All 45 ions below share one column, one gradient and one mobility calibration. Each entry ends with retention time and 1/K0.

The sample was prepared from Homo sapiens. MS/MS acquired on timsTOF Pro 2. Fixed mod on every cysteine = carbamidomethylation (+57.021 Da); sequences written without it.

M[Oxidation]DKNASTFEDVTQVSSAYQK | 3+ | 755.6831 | 57.8 min | 0.943
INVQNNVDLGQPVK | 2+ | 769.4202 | 56.4 min | 1.056
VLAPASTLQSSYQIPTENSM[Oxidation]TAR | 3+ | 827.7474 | 68.9 min | 0.980
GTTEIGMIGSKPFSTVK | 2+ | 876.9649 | 61.1 min | 1.212
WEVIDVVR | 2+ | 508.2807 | 72.4 min | 0.890
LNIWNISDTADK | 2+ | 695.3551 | 73.1 min | 0.986
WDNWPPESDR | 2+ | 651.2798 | 56.2 min | 0.958
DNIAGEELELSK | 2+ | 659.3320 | 59.9 min | 0.977
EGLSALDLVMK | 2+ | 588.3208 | 81.3 min | 0.895
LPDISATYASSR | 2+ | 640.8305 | 57.1 min | 0.965
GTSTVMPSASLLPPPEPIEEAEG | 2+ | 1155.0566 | 90.6 min | 1.246
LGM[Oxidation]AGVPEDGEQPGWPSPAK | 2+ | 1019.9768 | 61.0 min | 1.174
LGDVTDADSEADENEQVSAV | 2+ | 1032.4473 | 63.1 min | 1.172
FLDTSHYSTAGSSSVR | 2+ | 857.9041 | 45.2 min | 1.118
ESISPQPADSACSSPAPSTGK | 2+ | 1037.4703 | 42.2 min | 1.195
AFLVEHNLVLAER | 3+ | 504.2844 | 66.0 min | 0.824
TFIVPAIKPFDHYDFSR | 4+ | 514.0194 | 80.3 min | 0.879
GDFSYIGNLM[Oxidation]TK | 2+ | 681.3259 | 63.9 min | 0.997
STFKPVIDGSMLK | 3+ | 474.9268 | 61.8 min | 0.824
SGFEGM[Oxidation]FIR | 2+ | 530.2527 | 57.3 min | 0.878
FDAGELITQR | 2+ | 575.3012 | 62.1 min | 0.918
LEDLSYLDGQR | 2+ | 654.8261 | 61.2 min | 0.976
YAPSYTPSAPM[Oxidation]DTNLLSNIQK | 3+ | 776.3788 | 73.2 min | 1.018
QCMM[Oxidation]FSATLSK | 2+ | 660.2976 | 54.7 min | 0.975
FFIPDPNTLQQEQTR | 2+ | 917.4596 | 76.6 min | 1.131
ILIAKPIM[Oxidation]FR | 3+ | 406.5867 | 60.3 min | 0.811
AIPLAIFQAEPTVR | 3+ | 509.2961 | 85.4 min | 0.877
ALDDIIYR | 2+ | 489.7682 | 61.7 min | 0.862
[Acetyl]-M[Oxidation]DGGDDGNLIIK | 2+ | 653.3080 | 62.2 min | 0.987
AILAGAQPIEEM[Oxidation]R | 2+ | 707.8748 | 54.8 min | 1.012
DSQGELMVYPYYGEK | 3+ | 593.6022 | 71.6 min | 0.861
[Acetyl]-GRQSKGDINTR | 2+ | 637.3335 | 36.5 min | 0.967
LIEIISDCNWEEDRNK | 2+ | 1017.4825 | 67.8 min | 1.212
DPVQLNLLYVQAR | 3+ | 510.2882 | 82.3 min | 0.811
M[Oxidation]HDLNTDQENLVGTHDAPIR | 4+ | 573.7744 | 49.9 min | 0.894
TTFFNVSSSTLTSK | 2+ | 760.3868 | 68.3 min | 1.066
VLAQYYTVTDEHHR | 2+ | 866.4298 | 41.6 min | 1.152
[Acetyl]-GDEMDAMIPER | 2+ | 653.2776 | 71.7 min | 0.986
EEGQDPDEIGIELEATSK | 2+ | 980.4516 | 68.8 min | 1.156
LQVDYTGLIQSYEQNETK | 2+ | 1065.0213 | 80.7 min | 1.223
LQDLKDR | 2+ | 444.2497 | 35.0 min | 0.832
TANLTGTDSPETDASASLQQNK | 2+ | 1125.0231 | 53.1 min | 1.250
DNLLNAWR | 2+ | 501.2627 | 67.8 min | 0.863
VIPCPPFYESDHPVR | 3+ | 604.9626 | 61.1 min | 0.911
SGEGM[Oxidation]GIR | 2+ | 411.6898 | 8.1 min | 0.764